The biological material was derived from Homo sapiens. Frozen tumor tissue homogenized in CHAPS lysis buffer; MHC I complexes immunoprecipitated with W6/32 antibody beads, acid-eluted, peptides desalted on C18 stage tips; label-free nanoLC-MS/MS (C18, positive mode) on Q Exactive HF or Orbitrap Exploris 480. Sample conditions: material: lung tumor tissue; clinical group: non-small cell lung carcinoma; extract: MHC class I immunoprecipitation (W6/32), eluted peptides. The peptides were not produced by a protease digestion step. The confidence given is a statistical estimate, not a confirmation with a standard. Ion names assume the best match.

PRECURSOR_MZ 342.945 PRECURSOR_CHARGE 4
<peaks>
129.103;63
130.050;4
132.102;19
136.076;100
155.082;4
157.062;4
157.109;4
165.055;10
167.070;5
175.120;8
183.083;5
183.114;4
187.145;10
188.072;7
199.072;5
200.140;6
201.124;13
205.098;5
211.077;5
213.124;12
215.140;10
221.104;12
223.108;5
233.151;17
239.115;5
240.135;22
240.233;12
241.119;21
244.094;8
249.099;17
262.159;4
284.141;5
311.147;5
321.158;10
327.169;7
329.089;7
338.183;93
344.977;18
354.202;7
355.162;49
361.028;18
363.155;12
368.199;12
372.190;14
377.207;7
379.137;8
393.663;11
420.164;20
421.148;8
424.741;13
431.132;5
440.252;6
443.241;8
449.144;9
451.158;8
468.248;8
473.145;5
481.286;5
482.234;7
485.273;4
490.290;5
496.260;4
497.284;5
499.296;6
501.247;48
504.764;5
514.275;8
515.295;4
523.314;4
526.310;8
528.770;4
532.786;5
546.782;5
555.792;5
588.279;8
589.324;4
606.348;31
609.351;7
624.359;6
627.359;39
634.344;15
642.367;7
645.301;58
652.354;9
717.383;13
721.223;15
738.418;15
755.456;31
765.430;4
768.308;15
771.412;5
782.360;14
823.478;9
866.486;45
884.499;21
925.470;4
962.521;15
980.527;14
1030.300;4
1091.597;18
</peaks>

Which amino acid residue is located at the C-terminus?
Leucine or isoleucine [L/I].

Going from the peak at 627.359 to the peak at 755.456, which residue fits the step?
The step is 128.097; lysine (K) has residue mass 128.095 and matches it.

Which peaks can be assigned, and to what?
- y1, 132.102
- y2, 233.151
- y4, 526.310
- y5, 627.359
- y6, 755.456
- y7, 884.499
- y8++, 499.296
- b3, 372.190
- b4, 485.273
- y2-H2O, 215.140
- y5-H2O, 609.351
- y7-H2O, 866.486
- y8-H2O++, 490.290
- b2-H2O, 240.135
- b2-NH3, 241.119
- b3-NH3, 355.162
- b4-NH3, 468.248
- internal EKTR, 515.295
- internal KTRH, 523.314

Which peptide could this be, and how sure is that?
KENLEKTRHTL
ID confidence: high, 99%